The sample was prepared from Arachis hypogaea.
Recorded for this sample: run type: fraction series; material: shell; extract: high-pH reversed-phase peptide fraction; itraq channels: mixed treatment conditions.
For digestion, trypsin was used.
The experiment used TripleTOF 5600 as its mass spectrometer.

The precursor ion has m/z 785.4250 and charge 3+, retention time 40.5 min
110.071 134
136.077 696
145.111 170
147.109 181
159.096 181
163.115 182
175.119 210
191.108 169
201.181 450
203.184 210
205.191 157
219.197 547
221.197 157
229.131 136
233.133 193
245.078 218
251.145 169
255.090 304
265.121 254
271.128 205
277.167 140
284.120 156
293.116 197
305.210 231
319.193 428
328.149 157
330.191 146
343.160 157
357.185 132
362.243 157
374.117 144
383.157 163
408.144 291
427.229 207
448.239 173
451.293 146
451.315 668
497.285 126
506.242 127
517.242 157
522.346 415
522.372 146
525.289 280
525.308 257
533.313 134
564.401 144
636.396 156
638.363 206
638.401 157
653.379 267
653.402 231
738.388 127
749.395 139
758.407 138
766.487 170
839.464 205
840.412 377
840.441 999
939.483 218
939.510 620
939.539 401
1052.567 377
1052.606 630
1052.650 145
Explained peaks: 136.077 [immonium Y], 374.117 [internal EDE], 408.144 [internal YED], 451.315 [y1], 522.346 [y2], 525.289 [b2], 653.402 [y3], 749.395 [y10-NH3++], 766.487 [y4], 840.441 [b5], 939.510 [b6], 1052.606 [b7]
Leading candidate: (itraq8)-GYISDVIYEDEIMAK(itraq8)
Est. probability: 0.99
PTMs: an iTRAQ 8-plex tag on the N-terminus and an iTRAQ 8-plex tag on K15 | Formula: C92[13C]14H168N22[15N]2O33S | Calculated mass: 2353.2337 Da | Bond coverage: 8 of 14 | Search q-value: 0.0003 | Source protein: Peptidase S49 domain-containing protein (Ahy_A01g000265, A0A445EJV1) | Residues: 298-312 | Taxon: Arachis hypogaea | Precursor neutral mass: 2353.253 Da | Order not fixed by the main ion series: G1-Y2, I3-D5, Y8-E11